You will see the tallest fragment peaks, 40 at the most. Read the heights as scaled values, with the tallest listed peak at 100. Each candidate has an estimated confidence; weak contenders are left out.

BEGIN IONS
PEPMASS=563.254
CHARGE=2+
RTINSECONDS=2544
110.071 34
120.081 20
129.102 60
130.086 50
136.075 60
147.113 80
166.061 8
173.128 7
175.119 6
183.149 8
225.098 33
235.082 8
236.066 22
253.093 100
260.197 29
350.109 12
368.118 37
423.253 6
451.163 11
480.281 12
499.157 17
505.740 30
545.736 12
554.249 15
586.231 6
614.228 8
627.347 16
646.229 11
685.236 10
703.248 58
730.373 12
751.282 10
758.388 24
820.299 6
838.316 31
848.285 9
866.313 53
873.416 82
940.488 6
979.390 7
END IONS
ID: DHDMFGYIK, probability 0.99
Modified residues: none; Chemical formula: C51H72N12O15S; Monoisotopic mass: 1124.4961 Da; Intensity explained: 88%; Backbone bonds with an ion: 8 of 8; Protein match: NADH dehydrogenase [ubiquinone] 1 subunit C2 (Ndufc2, Q9CQ54); Order not shown by the fragments: none
Fragment ions: 110.07 -> H immonium, 120.08 -> F immonium, 129.10 -> y1-H2O, 130.09 -> y1-NH3, 136.08 -> Y immonium, 147.11 -> y1, 225.10 -> a2, 235.08 -> b2-H2O, 253.09 -> b2, 260.20 -> y2, 350.11 -> b3-H2O, 368.12 -> b3, 451.16 -> internal DMFG, 480.28 -> y4, 499.16 -> b4, 505.74 -> y8++, 554.25 -> prec-H2O++, 627.35 -> y5, 646.23 -> b5, 685.24 -> b6-H2O, 703.25 -> b6, 758.39 -> y6, 838.32 -> a7, 866.31 -> b7, 873.42 -> y7, 979.39 -> b8

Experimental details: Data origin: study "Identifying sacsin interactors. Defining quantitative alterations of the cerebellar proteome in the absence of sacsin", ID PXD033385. The study's record names Homo sapiens and Mus musculus. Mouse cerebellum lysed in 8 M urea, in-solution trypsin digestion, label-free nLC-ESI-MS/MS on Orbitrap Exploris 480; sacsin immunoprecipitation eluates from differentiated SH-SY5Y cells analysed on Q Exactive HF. Recorded for this sample: strain: C57BL/6; material: cerebellum; genotype: Sacs knockout; extract: whole tissue lysate (8 M urea); method: Orbitrap Exploris 480. Digestion: trypsin. For these spectra the fragmentation method was HCD.